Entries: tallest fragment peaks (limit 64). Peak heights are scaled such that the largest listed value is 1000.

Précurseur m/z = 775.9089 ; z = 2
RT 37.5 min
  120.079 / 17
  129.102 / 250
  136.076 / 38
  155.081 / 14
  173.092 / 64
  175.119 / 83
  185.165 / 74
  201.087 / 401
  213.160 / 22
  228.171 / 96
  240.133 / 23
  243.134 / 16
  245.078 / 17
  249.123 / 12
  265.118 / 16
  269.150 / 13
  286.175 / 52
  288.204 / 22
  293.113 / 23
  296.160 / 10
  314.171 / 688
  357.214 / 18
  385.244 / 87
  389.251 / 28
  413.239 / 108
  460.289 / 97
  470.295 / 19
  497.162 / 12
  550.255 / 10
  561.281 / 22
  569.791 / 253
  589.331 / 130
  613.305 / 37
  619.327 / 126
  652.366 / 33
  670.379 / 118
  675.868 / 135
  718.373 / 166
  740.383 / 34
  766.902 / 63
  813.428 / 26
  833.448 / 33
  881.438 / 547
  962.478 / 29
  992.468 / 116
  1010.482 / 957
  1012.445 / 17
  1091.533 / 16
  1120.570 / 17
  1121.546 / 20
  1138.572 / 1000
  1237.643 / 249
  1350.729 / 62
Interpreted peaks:
- 175.119: y1 +R
- 288.204: y2 +L
- 389.251: y3 +T
- 460.289: y4 +A
- 589.331: y5 +E
- 718.373: y6 +E
- 881.438: y7 +Y
- 1010.482: y8 +E
- 1138.572: y9 +K
- 569.791: y9^2
- 1237.643: y10 +V
- 619.327: y10^2
- 1350.729: y11 +L
- 675.868: y11^2
- 740.383: y12^2 +E
- 201.087: b2 +AE
- 314.171: b3 +L
- 413.239: b4 +V
- 670.379: b6 +KE
- 833.448: b7 +Y
- 962.478: b8 +E
- 1091.533: b9 +E
- 992.468: y8-H2O
- 1120.570: y9-H2O
- 1121.546: y9-NH3
- 561.281: y9-NH3^2
- 296.160: b3-H2O
- 652.366: b6-H2O
- 173.092: a2
- 286.175: a3
- 385.244: a4
- 766.902: precursor-H2O^2
- 185.165: internal-LV-CO
- 213.160: internal-LV
- 228.171: internal-VK
- 243.134: internal-EL
- 265.118: internal-EY-CO
- 293.113: internal-EY
- 357.214: internal-VKE
- 470.295: internal-ELVK
- 550.255: internal-KEYE
- 136.076: imm Y
Sequence: AELVKEYEEATLR (99%)
PTMs: none
Formula: C68H111N17O24
Theoretical neutral mass: 1549.7988 Da
Bond coverage: 12 of 12
Protein: CRAL-TRIO domain-containing protein (SMACR_05913, A0A8S8ZZF9)
Observed mass: 1549.803 Da

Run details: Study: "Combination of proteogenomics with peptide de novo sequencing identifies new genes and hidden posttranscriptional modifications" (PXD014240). The sample was prepared from Sordaria macrospora. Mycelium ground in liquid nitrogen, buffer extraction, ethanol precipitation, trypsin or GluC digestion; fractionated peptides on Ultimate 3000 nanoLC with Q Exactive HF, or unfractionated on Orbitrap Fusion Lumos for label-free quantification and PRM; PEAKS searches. Recorded for this sample: strain: R19027 (wild type); genotype: wild type; genome: PRJNA391581; material: mycelium; time: 7 days; medium: BMM liquid medium; method: trypsin digestion, pH 8. The digest was prepared with trypsin.